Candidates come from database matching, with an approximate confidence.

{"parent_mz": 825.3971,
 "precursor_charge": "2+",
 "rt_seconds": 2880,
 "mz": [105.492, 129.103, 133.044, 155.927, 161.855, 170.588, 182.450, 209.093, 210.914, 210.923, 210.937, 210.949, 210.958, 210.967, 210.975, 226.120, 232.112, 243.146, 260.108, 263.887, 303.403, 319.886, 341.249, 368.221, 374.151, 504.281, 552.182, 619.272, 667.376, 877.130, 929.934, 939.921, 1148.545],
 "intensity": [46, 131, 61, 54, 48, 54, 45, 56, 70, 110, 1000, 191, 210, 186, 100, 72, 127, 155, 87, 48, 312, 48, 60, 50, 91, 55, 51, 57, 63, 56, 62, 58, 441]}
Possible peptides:
1) C[Carbamidomethyl]VNKPGTSLDSSEQK | 0.60
Precursor neutral mass: 1648.780 Da
Identified fragments:
| m/z | ion |
|---|---|
| 129.103 | y1-H2O |
| 133.044 | a1 |
| 232.112 | a2 |
| 260.108 | b2 |
| 374.151 | b3 |
| 1148.545 | y11 |

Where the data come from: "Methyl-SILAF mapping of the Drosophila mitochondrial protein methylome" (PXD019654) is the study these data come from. Species: Drosophila melanogaster. The study maps mitochondrial protein methylation in Drosophila larvae using stable isotope labelling of amino acids in flies (methyl-SILAF) on holidic food. These runs appear to test whether folate species contribute methyl groups to proteins: larvae were fed heavy-labelled serine and total lysates were compared with a background run. The proteins underwent trypsin digestion. The data were collected using HCD fragmentation.